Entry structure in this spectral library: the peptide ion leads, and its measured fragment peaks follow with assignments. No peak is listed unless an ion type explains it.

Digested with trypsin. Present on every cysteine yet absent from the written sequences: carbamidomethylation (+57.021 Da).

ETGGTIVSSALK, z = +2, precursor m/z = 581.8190
mz[102.055] = 7 "a1"
mz[129.102] = 21 "y1-H2O"
mz[130.086] = 12 "y1-NH3"
mz[131.081] = 7 "int. TG-CO"
mz[147.113] = 21 "y1"
mz[159.076] = 9 "int. TG"
mz[198.088] = 12 "int. TGG-H2O"
mz[203.103] = 21 "a2"
mz[213.087] = 20 "b2-H2O"
mz[216.098] = 8 "int. TGG"
mz[231.098] = 11 "b2"
mz[260.196] = 11 "y2"
mz[270.109] = 7 "b3-H2O"
mz[327.128] = 6 "b4-H2O"
mz[331.236] = 7 "y3"
mz[359.193] = 9 "int. SSAL"
mz[418.267] = 18 "y4"
mz[428.179] = 32 "b5-H2O"
mz[429.258] = 6 "y9-H2O²⁺"
mz[505.299] = 66 "y5"
mz[586.351] = 7 "y6-H2O"
mz[604.366] = 100 "y6"
mz[717.448] = 42 "y7"
mz[818.497] = 13 "y8"
mz[875.511] = 9 "y9"
mz[914.534] = 8 "y10-H2O"
mz[932.534] = 45 "y10"
Chance of being right: 99%

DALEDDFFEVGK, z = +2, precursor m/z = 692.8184
mz[120.081] = 49 "imm(F)"
mz[159.076] = 74 "a2"
mz[187.072] = 100 "b2"
mz[204.134] = 81 "y2"
mz[215.139] = 46 "int. LE-CO"
mz[243.133] = 39 "int. LE"
mz[300.154] = 40 "b3"
mz[303.203] = 41 "y3"
mz[432.246] = 32 "y4"
mz[579.314] = 40 "y5"
mz[956.431] = 76 "y8"
mz[1085.474] = 63 "y9"
Chance of being right: 99%

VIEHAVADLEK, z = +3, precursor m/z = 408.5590
mz[102.055] = 23 "imm(E)"
mz[110.072] = 68 "imm(H)"
mz[129.102] = 90 "y1-H2O"
mz[130.087] = 54 "y1-NH3"
mz[143.117] = 14 "int. AV-CO"
mz[147.113] = 84 "y1"
mz[171.112] = 6 "int. AV"
mz[181.109] = 9 "int. HA-CO"
mz[185.165] = 83 "a2"
mz[209.105] = 24 "int. HA"
mz[213.160] = 9 "b2"
mz[215.139] = 25 "int. IE-CO"
mz[225.122] = 7 "int. IE-H2O"
mz[239.112] = 6 "int. EH-CO"
mz[240.135] = 17 "b4²⁺"
mz[243.133] = 13 "int. IE"
mz[249.098] = 56 "int. EH-H2O"
mz[258.145] = 36 "y2-H2O"
mz[267.109] = 49 "int. EH"
mz[276.156] = 32 "y2"
mz[286.140] = 7 "int. VAD"
mz[300.158] = 11 "int. ADL"
mz[320.136] = 24 "int. EHA-H2O"
mz[338.145] = 21 "int. EHA"
mz[362.184] = 9 "int. IEH-H2O"
mz[380.192] = 32 "int. IEH"
mz[389.242] = 41 "y3"
mz[429.197] = 11 "int. ADLE"
mz[432.732] = 12 "y8-H2O²⁺"
mz[441.738] = 100 "y8²⁺"
mz[479.261] = 9 "b4"
mz[497.253] = 30 "y9-H2O²⁺"
mz[504.268] = 21 "y4"
mz[506.259] = 15 "y9²⁺"
mz[550.295] = 18 "b5"
mz[562.801] = 20 "y10²⁺"
mz[575.303] = 44 "y5"
mz[674.371] = 52 "y6"
mz[745.408] = 94 "y7"
mz[835.432] = 8 "b8"
mz[882.466] = 21 "y8"
Chance of being right: 99%